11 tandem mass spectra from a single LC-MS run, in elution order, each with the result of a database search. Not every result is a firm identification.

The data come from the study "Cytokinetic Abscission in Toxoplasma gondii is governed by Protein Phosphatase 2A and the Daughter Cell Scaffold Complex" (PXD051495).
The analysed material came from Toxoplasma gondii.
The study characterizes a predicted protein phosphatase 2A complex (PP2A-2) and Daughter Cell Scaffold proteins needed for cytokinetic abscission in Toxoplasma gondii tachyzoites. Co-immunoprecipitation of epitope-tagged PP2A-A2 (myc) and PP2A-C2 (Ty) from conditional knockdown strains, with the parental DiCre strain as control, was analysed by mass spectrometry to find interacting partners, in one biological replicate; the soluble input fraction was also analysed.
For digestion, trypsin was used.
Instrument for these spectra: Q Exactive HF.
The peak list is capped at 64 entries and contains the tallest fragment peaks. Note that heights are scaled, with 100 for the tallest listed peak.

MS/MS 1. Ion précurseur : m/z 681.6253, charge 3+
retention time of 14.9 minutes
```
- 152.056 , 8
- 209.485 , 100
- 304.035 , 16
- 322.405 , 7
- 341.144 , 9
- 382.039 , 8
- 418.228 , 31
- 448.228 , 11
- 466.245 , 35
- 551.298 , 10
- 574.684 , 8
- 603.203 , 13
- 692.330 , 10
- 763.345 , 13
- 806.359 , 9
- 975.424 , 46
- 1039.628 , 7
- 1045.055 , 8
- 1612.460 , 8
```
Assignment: HSLGAPENM(ox)DPDSEEPSSK
Match probability: 0.90
Molecular formula: C82H127N23O36S; Matched intensity: 37%; Measured neutral mass: 2041.854 Da
Identified fragments:
341.144 PEN internal
418.228 y(4)
448.228 b(5)-H2O
603.203 PENM(ox)D internal
692.330 b(7)
763.345 y(7)
975.424 y(9)

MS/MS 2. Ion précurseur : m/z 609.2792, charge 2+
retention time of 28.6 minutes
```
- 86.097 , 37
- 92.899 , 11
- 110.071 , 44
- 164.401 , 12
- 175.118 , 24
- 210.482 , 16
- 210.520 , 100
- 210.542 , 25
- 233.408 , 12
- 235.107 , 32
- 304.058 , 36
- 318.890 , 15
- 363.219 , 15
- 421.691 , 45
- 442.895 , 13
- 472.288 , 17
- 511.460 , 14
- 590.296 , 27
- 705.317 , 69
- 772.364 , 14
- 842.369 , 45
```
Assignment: DFLHDDNSVR
Match probability: 0.90
Molecular formula: C51H76N16O19; Matched intensity: 52%; Measured neutral mass: 1216.544 Da
Identified fragments:
86.097 immonium L/I
110.071 immonium H
175.118 y(1)
235.107 a(2)
421.691 y(7)²⁺
590.296 y(5)
705.317 y(6)
842.369 y(7)

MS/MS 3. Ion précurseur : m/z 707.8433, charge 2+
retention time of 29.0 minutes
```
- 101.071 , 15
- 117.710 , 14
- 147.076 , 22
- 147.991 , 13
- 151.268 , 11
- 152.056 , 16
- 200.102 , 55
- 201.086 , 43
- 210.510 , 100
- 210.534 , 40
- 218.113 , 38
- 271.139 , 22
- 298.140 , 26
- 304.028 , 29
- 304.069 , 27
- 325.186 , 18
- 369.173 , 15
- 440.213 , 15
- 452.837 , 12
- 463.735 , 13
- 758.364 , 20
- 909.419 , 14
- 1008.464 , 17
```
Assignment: VNGVEGTTPAEAAQA
Match probability: 0.60
Measured neutral mass: 1413.672 Da
Identified fragments:
101.071 immonium Q
200.102 y(2)-H2O
201.086 y(2)-NH3
218.113 y(2)
271.139 b(3)
298.140 PAE internal
440.213 PAEAA internal
758.364 b(8)
909.419 b(10)-NH3

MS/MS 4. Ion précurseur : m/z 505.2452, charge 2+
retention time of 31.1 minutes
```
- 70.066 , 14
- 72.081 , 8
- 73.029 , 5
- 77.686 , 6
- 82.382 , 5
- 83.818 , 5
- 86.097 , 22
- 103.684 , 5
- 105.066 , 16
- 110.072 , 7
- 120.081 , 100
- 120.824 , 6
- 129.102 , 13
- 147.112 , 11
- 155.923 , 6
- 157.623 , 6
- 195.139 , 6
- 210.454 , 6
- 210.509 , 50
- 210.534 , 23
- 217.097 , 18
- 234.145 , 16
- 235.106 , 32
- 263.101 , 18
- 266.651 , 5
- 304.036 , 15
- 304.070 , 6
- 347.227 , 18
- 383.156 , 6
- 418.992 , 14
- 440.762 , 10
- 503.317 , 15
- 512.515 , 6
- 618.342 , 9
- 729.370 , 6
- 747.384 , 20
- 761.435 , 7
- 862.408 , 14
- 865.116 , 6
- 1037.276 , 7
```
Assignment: FDEDGVLSK
Match probability: 0.99
Molecular formula: C44H68N10O17; Matched intensity: 53%; Measured neutral mass: 1008.476 Da
Identified fragments:
72.081 immonium V
86.097 immonium L/I
120.081 immonium F
129.102 y(1)-H2O
147.112 y(1)
234.145 y(2)
235.106 a(2)
263.101 b(2)
347.227 y(3)
503.317 y(5)
618.342 y(6)
729.370 y(7)-H2O
747.384 y(7)
862.408 y(8)

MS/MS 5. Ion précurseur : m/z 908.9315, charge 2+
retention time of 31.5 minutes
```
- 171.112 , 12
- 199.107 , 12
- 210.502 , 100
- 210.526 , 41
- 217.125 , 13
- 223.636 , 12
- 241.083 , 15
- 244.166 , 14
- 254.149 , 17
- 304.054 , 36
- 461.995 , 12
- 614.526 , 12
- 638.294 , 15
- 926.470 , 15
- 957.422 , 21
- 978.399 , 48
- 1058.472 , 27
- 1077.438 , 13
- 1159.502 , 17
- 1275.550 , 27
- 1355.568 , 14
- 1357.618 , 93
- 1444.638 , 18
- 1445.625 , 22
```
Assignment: ASLTSPTTTSSESGTSFR
Match probability: 0.90
Molecular formula: C74H121N21O32; Matched intensity: 33%; Measured neutral mass: 1815.848 Da
Identified fragments:
244.166 a(3)
254.149 b(3)-H2O
957.422 y(9)
1058.472 y(10)
1159.502 y(11)
1357.618 y(13)
1444.638 y(14)

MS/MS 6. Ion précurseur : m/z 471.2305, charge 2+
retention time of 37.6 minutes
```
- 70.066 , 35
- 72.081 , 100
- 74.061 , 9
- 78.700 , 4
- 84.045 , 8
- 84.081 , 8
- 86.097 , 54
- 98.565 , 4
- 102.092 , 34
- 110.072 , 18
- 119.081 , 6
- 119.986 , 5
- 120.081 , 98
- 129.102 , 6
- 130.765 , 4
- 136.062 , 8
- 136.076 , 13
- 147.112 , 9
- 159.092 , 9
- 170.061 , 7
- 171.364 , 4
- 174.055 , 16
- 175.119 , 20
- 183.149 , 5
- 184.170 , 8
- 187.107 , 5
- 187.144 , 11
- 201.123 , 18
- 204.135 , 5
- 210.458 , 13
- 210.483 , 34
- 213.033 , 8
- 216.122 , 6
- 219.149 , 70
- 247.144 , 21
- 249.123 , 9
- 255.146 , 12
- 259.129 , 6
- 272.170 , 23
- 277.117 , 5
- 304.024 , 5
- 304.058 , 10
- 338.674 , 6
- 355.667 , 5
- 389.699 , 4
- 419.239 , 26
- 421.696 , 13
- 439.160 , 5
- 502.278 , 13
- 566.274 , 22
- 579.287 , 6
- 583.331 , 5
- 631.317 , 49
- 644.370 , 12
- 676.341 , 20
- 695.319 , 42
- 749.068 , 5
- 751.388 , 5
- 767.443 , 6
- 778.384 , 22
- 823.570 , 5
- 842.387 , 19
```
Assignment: VFEM(ox)FPR
Match probability: 0.99
Molecular formula: C44H64N10O11S; Matched intensity: 59%; Measured neutral mass: 940.446 Da
Identified fragments:
70.066 immonium P
72.081 immonium V
84.045 immonium E-H2O
120.081 immonium F
175.119 y(1)
219.149 a(2)
247.144 b(2)
249.123 FE-CO internal
255.146 y(2)-NH3
272.170 y(2)
277.117 FE internal
389.699 y(6)-CH4SO²⁺
419.239 y(3)
421.696 y(6)²⁺
502.278 y(4)-CH4SO
566.274 y(4)
631.317 y(5)-CH4SO
695.319 y(5)
778.384 y(6)-CH4SO
842.387 y(6)

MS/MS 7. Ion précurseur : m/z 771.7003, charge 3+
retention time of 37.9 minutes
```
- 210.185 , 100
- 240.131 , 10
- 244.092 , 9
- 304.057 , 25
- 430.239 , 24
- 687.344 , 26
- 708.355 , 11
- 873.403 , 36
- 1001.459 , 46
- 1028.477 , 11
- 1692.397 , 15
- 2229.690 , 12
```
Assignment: VGTPAASGAASWGAQGAGEGAEGPTR
Match probability: 0.60
Measured neutral mass: 2312.079 Da
Identified fragments:
240.131 b(3)-H2O
244.092 GEG internal
430.239 y(4)
687.344 y(7)
873.403 y(9)
1001.459 y(11)
1028.477 y(23)²⁺

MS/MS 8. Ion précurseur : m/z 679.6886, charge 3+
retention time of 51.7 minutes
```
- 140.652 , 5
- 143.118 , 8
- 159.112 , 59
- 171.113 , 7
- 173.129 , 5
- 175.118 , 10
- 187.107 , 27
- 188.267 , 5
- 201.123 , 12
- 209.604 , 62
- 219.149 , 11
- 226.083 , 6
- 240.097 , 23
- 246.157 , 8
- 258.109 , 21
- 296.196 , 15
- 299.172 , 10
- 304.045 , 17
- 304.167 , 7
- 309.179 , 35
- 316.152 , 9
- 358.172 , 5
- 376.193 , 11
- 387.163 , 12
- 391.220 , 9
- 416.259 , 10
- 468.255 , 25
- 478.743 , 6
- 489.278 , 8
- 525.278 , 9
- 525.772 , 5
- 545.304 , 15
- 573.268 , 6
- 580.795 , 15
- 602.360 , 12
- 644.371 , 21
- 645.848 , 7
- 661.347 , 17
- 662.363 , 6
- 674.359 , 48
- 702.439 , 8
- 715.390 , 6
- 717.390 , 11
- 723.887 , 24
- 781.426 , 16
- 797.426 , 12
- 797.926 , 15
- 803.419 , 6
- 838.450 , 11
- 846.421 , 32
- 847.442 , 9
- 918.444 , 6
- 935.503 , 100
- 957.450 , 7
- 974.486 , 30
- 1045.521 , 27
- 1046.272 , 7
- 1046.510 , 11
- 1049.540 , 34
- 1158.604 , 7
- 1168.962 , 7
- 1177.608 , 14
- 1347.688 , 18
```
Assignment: SVEQFVGLQNPGHVEAVAR
Match probability: 0.99
Molecular formula: C89H141N27O28; Matched intensity: 57%; Measured neutral mass: 2036.044 Da
Identified fragments:
143.118 GL-CO internal
159.112 a(2)
171.113 GL internal
175.118 y(1)
187.107 b(2)
240.097 EQ-H2O internal
246.157 y(2)
258.109 EQ internal
299.172 GLQ internal
304.167 FVG internal
316.152 b(3)
391.220 y(7)²⁺
416.259 y(4)
468.255 y(9)²⁺
525.278 y(10)²⁺
545.304 y(5)
573.268 b(5)-H2O
580.795 y(11)-NH3²⁺
644.371 y(6)
645.848 y(12)²⁺
674.359 y(13)²⁺
723.887 y(14)²⁺
781.426 y(7)
797.426 y(15)²⁺
797.926 y(15)²⁺ M+1
838.450 y(8)
935.503 y(9)
1049.540 y(10)
1177.608 y(11)
Likely interfering peptide: LSLAQEDLISNR, charge 2, m/z 679.87; its peaks: b(2) 201.123, y(3) 376.193, y(4) 489.278, y(5) 602.360, y(6) 717.390, y(8) 974.486, y(9) 1045.521, y(10) 1158.604

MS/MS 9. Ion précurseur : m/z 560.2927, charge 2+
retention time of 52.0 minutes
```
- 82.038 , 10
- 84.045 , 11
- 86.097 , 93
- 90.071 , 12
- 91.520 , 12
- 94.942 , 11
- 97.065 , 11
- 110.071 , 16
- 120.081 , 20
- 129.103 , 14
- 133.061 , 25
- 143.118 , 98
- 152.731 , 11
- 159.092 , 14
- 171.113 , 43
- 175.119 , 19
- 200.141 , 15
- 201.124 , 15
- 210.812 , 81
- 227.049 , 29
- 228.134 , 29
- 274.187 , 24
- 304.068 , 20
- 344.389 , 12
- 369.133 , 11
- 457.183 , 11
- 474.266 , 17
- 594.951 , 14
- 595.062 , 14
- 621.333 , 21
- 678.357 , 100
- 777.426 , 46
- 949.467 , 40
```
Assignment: GIGDVGFAEVR
Match probability: 0.99
Molecular formula: C49H78N14O16; Matched intensity: 63%; Measured neutral mass: 1118.571 Da
Identified fragments:
84.045 immonium E-H2O
86.097 immonium L/I
120.081 immonium F
143.118 a(2)
171.113 b(2)
175.119 y(1)
200.141 a(3)
228.134 b(3)
274.187 y(2)
474.266 y(4)
621.333 y(5)
678.357 y(6)
777.426 y(7)
949.467 y(9)

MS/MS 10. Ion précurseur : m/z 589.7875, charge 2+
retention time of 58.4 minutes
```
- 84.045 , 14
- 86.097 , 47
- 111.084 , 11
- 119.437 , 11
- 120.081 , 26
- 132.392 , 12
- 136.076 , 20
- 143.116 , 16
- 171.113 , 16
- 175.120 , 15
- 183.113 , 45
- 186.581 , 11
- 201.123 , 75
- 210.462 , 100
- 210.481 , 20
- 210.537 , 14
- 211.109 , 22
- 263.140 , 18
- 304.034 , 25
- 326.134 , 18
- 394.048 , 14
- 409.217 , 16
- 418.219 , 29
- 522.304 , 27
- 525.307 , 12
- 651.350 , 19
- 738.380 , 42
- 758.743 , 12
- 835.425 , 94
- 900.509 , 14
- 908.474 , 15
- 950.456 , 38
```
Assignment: EVDPSELFSR
Match probability: 0.99
Molecular formula: C51H79N13O19; Matched intensity: 56%; Measured neutral mass: 1177.560 Da
Identified fragments:
84.045 immonium E-H2O
86.097 immonium L/I
120.081 immonium F
175.120 y(1)
201.123 a(2)
211.109 b(2)-H2O
326.134 b(3)-H2O
409.217 y(3)
418.219 y(7)²⁺
522.304 y(4)
651.350 y(5)
738.380 y(6)
835.425 y(7)
950.456 y(8)

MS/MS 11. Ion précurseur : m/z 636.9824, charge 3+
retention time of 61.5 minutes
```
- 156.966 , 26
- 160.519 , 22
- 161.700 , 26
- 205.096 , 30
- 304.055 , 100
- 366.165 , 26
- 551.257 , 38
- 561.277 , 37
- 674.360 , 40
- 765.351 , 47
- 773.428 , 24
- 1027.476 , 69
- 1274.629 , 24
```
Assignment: FGLTSEDVESAVIYNHK
Match probability: 0.90
Molecular formula: C85H129N21O29; Matched intensity: 30%; Measured neutral mass: 1907.925 Da
Identified fragments:
205.096 b(2)
561.277 y(4)
674.360 y(5)
773.428 y(6)
1274.629 y(11)